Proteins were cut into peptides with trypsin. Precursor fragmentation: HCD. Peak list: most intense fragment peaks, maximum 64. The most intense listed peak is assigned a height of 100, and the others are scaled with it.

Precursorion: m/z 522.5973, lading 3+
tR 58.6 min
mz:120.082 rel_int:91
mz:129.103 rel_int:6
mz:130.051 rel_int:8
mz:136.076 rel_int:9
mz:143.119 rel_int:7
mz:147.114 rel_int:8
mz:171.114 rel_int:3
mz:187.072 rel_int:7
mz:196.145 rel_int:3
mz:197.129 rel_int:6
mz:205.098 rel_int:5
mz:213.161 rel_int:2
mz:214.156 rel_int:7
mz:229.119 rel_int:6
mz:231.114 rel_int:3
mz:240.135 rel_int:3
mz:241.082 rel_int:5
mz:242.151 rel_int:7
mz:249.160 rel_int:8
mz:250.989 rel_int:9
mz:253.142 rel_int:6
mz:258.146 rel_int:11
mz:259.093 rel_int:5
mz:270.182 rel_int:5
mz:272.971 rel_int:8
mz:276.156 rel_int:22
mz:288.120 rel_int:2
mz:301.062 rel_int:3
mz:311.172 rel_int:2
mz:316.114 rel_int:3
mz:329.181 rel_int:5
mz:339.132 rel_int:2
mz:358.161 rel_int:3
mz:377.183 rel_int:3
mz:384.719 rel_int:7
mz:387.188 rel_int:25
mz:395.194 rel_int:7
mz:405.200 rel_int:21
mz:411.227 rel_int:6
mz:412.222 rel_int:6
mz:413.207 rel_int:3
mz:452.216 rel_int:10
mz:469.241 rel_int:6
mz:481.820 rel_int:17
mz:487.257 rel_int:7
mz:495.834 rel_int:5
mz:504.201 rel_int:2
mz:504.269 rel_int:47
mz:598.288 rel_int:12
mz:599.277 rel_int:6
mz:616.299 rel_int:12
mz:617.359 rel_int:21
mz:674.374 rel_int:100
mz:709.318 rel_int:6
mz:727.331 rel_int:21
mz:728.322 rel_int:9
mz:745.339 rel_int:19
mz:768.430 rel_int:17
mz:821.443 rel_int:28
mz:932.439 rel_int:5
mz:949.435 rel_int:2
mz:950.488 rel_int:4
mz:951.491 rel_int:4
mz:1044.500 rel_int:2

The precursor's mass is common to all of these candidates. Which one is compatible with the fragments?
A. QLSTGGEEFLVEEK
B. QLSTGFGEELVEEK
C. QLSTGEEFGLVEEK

Chosen: C (QLSTGEEFGLVEEK).

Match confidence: 0.99
Annotation:
* 147.114 = y(1)+
* 276.156 = y(2)+
* 405.200 = y(3)+
* 504.269 = y(4)+
* 617.359 = y(5)+
* 674.374 = y(6)+
* 821.443 = y(7)+
* 411.227 = y(7)++
* 950.488 = y(8)+
* 242.151 = b(2)+
* 329.181 = b(3)+
* 487.257 = b(5)+
* 616.299 = b(6)+
* 745.339 = b(7)+
* 949.435 = b(9)+
* 129.103 = y(1)-H2O+
* 258.146 = y(2)-H2O+
* 387.188 = y(3)-H2O+
* 311.172 = b(3)-H2O+
* 412.222 = b(4)-H2O+
* 413.207 = b(4)-NH3+
* 469.241 = b(5)-H2O+
* 598.288 = b(6)-H2O+
* 599.277 = b(6)-NH3+
* 727.331 = b(7)-H2O+
* 1044.500 = b(10)-H2O+
* 214.156 = a(2)+
* 143.119 = internal-GL-CO
* 171.114 = internal-GL
* 187.072 = internal-GE
* 205.098 = internal-FG
* 213.161 = internal-LV
* 229.119 = internal-VE
* 241.082 = internal-EE-H2O
* 259.093 = internal-EE
* 270.182 = internal-GLV
* 288.120 = internal-TGE
* 316.114 = internal-GEE
* 358.161 = internal-VEE
* 120.082 = immonium F
* 951.491 = y(8)+ M+1